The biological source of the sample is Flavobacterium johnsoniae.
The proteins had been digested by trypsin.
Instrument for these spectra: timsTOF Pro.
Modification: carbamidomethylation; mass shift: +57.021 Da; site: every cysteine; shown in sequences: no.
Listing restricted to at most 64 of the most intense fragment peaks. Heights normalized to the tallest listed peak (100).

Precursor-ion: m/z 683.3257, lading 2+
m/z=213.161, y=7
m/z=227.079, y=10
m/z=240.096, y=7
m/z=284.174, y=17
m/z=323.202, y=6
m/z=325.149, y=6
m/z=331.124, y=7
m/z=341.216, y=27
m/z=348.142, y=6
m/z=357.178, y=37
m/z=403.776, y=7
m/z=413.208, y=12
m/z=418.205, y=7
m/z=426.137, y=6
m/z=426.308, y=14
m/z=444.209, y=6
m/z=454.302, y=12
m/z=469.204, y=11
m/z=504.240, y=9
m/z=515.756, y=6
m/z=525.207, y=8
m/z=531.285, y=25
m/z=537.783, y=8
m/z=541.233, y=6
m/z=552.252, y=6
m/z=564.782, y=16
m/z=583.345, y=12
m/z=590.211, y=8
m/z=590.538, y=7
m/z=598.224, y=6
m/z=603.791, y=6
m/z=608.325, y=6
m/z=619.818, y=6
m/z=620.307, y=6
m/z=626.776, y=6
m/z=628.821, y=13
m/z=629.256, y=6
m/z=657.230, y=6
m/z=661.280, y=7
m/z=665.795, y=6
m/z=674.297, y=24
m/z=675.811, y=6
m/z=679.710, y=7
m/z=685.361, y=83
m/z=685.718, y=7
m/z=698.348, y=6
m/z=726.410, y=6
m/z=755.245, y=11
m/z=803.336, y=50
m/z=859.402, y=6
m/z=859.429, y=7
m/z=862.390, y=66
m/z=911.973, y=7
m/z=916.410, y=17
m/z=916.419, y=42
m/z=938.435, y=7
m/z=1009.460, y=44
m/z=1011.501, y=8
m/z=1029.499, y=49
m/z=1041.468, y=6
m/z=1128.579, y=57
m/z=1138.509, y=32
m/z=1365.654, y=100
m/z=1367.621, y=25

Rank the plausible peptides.
LNEFSEDINER
Probability correct: 90%

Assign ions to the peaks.
357.178 -> b3 | 418.205 -> y3 | 504.240 -> b4 | 531.285 -> y4 | 626.776 -> y10^2 | 862.390 -> y7 | 1009.460 -> y8 | 1138.509 -> y9

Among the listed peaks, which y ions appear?
y3, y4, y7, y8, y9 and y10.

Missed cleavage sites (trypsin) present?
No site was missed.

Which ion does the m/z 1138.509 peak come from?
Peak at m/z 1138.509, assigned y9: the last 9 residues (EFSEDINER), charge 1+.

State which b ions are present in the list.
b3 and b4.